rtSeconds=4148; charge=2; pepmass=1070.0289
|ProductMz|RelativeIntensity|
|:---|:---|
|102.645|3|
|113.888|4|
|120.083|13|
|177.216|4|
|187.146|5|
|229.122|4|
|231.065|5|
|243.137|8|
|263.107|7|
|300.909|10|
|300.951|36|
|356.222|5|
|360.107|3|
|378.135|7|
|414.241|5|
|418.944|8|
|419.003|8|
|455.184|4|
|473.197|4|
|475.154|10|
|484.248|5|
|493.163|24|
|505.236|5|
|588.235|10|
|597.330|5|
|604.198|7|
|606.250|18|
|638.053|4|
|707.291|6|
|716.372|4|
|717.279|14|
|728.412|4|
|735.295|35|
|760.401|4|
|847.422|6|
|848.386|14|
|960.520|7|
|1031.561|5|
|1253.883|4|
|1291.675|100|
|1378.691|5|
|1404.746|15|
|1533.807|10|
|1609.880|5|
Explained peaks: {"484.248": "y4", "597.330": "y5 +L", "760.401": "y6 +Y", "960.520": "y8 +LS", "1031.561": "y9 +A", "1291.675": "y11 +PY", "1533.807": "y13 +EI", "231.065": "b2 +N(+0.98)D", "378.135": "b3 +F", "493.163": "b4 +D", "606.250": "b5 +L", "735.295": "b6 +E", "848.386": "b7 +I", "475.154": "b4-H2O", "588.235": "b5-H2O", "717.279": "b6-H2O", "229.122": "int(DL)", "243.137": "int(LE)", "263.107": "int(DF)", "356.222": "int(LEI)", "505.236": "int(FDLE)", "120.083": "imm(F)"}
Peptide: N(+0.98)DFDLEIPYALSYLSYSK, 99%
PTMs: deamidation on N1 | Molecular formula: C100H143N19O33 | Calculated mass: 2138.0096 Da | Mass error: +15.7 ppm | Intensity explained: 67% | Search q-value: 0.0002 | Species: Brochothrix thermosphacta | Neutral mass: 2138.043 Da | Order not fixed by the main ion series: N1-D2, P8-Y9, L11-S12, S15-K18

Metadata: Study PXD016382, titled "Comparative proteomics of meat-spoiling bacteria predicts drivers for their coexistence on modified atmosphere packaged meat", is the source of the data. Proteins were subjected to digestion with trypsin. These are HCD spectra acquired on Q Exactive HF-X.